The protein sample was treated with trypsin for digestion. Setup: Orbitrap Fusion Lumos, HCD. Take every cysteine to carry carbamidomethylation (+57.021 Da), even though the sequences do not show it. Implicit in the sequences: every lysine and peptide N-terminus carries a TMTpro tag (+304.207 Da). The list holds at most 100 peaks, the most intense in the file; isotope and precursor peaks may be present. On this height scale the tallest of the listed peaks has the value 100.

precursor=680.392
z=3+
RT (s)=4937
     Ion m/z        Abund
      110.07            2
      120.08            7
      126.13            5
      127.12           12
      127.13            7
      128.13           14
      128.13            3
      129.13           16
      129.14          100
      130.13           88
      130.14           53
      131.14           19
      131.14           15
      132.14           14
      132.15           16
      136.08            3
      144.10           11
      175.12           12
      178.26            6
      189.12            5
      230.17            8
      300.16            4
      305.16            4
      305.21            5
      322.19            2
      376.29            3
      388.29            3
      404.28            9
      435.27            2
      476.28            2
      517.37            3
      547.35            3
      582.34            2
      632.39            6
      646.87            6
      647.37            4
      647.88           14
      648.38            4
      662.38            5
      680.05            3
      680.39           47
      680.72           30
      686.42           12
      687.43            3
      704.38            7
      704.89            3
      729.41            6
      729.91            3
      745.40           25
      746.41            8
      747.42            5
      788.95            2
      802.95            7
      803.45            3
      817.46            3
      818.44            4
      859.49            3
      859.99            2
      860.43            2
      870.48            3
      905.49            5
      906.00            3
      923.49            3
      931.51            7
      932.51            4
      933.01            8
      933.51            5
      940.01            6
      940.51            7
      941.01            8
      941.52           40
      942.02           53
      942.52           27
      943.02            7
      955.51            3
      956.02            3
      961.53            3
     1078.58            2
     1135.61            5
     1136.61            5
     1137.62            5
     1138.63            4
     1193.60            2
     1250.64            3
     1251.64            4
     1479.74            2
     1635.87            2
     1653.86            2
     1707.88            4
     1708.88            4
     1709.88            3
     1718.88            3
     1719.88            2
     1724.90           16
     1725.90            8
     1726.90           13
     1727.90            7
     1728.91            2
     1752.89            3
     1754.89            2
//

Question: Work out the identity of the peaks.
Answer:
m/z 175.12: y1 +R
m/z 322.19: y2 +F
m/z 435.27: y3 +L
m/z 582.34: y4 +F
m/z 745.40: y5 +Y
m/z 860.43: y6 +D
m/z 646.87: y7++ +K
m/z 704.38: y8++ +D
m/z 1635.87: y10 +LD
m/z 818.44: y10++
m/z 404.28: b1 +V
m/z 517.37: b2 +L
m/z 632.39: b3 +D
m/z 747.42: b4 +D
m/z 647.88: b6++ +KD
m/z 729.41: b7++ +Y
m/z 802.95: b8++ +F
m/z 859.49: b9++ +L
m/z 305.16: y2-NH3
m/z 376.29: a1
m/z 680.39: parent+++
m/z 120.08: immonium F
m/z 136.08: immonium Y
m/z 305.21: cleaved tag
m/z 126.13: tag reporter
m/z 127.12: tag reporter
m/z 127.13: tag reporter
m/z 128.13: tag reporter
m/z 128.13: tag reporter
m/z 129.13: tag reporter
m/z 129.14: tag reporter
m/z 130.13: tag reporter
m/z 130.14: tag reporter
m/z 131.14: tag reporter
m/z 131.14: tag reporter
m/z 132.14: tag reporter
m/z 132.15: tag reporter
m/z 647.37: y7++ 13C
m/z 648.38: b6++ 13C
m/z 680.72: parent+++ 13C
m/z 704.89: y8++ 13C
m/z 729.91: b7++ 13C
m/z 746.41: y5 13C
m/z 803.45: b8++ 13C
m/z 859.99: b9++ 13C

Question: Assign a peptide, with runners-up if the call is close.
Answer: VLDDKDYFLFR [0.90]